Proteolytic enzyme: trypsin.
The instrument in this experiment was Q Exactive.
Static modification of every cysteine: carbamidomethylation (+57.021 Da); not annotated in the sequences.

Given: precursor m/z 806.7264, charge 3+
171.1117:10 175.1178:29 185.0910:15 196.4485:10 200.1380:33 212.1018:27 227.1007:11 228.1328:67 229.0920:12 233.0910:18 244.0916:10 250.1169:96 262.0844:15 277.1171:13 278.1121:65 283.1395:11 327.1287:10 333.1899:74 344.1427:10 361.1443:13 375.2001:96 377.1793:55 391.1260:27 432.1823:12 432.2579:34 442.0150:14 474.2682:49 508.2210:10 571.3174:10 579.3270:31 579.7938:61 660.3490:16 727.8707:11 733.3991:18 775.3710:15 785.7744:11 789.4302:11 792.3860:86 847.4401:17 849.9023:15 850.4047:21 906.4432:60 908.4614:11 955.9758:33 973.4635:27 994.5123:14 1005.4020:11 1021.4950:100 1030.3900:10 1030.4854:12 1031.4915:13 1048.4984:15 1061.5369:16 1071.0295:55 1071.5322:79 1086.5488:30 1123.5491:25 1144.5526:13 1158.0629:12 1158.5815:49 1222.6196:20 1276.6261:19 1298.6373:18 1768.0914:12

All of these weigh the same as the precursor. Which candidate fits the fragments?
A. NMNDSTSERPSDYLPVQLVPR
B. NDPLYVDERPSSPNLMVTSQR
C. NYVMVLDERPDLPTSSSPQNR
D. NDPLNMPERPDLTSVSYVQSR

NYVMVLDERPDLPTSSSPQNR (C).

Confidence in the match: high
Marked peaks: y1+ = 175.1178, a2+ = 250.1169, b2+ = 278.1121, b3+ = 377.1793, b4+ = 508.2210, y13++ = 727.8707, y7+ = 775.3710, y14++ = 792.3860, y15++ = 849.9023, y15++ isotope = 850.4047, y16++ = 906.4432, y17++ = 955.9758, y9+ = 973.4635, y18++ = 1021.4950, y19++ = 1071.0295, y19++ isotope = 1071.5322, y10+ = 1086.5488, y12+ = 1298.6373